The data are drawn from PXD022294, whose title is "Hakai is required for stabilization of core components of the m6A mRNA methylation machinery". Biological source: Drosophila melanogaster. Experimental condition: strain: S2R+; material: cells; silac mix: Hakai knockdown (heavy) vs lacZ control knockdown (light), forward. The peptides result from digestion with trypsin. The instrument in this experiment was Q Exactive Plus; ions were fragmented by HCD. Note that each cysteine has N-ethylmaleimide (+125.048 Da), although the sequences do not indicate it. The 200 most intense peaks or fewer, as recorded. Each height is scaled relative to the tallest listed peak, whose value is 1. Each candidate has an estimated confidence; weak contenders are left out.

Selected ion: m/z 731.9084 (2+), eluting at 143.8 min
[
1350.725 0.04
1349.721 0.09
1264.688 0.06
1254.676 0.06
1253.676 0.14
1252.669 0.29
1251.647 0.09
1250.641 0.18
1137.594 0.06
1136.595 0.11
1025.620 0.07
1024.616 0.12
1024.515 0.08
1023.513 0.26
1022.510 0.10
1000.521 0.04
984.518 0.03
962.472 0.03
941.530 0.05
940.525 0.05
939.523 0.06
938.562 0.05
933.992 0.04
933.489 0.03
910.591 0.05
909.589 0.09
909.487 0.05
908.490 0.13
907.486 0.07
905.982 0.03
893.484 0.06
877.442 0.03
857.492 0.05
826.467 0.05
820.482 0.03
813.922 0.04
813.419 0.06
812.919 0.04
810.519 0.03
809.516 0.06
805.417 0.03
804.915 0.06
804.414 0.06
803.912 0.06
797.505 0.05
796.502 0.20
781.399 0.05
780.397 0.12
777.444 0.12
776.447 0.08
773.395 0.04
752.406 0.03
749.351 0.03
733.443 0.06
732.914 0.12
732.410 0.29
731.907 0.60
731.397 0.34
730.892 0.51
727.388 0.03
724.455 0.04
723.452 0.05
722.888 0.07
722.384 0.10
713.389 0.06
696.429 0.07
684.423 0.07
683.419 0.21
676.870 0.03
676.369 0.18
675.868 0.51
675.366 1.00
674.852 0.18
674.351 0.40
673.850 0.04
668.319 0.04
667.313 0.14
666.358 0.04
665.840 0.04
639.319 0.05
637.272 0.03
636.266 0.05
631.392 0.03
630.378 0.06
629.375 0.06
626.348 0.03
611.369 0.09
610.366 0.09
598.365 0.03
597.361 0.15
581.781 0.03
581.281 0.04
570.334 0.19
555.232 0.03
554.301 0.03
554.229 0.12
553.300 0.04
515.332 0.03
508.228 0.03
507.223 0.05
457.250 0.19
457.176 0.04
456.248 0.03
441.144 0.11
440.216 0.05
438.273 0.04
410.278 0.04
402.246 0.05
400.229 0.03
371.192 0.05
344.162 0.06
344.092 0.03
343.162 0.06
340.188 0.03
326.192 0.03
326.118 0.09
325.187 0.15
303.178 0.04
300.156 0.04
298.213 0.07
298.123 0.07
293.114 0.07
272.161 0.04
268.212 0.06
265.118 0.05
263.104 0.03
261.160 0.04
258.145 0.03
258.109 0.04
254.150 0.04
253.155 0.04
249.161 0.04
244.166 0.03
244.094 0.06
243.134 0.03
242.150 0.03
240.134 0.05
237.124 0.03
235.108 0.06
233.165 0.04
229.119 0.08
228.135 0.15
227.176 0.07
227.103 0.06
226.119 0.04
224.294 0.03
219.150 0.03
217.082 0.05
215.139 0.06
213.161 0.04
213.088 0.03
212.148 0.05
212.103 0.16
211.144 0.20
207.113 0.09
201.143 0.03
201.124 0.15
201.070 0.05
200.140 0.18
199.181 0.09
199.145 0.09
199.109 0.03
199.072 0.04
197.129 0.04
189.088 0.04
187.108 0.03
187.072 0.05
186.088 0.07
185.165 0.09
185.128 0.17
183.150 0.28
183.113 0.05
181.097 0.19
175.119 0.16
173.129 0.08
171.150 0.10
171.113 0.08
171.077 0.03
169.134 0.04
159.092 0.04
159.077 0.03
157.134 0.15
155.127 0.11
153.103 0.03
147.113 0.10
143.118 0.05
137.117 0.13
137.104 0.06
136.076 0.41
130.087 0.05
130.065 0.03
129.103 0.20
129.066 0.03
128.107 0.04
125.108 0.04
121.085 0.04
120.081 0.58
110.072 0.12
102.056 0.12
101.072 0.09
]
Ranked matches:
- LPCDLLILGTGSK[+8.0142]	99%
Mods: a heavy SILAC label on K13 | Elemental formula: C59[13C]6H111N13[15N]2O20S | Monoisotopic mass: 1461.7993 Da | Error: +2.0 ppm | Explained intensity: 34% | Backbone bonds with an ion: 10 of 12 | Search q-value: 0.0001
Identified fragments: y1 +K[+8.0142] at 155.127; y4 +TGS at 400.229; y5 +G at 457.250; y6 +L at 570.334; y7 +I at 683.419; y8 +L at 796.502; y9 +L at 909.589; y10 +D at 1024.616; y11 +C at 1252.669; y12 +P at 1349.721; y12++ at 675.366; b2 +LP at 211.144; b4 +CD at 554.229; b5 +L at 667.313; b6 +L at 780.397; b7 +I at 893.484; y1-H2O at 137.117; y12-H2O++ at 666.358; a2 at 183.150; a5 at 639.319; a6 at 752.406; precursor++ at 731.907; LGT-H2O internal at 254.150; LGT internal at 272.161; PCD internal at 441.144; CDL internal at 457.176; b2 M+1 at 212.148; b4 M+1 at 555.232; b5 M+1 at 668.319; y12++ M+1 at 675.868; y12++ M+2 at 676.369; y12++ M+3 at 676.870; y7 M+1 at 684.423; precursor++ M+1 at 732.410; precursor++ M+2 at 732.914; b6 M+1 at 781.399; y8 M+1 at 797.505; y9 M+1 at 910.591; y10 M+1 at 1025.620; y11 M+1 at 1253.676; y11 M+2 at 1254.676; y12 M+1 at 1350.725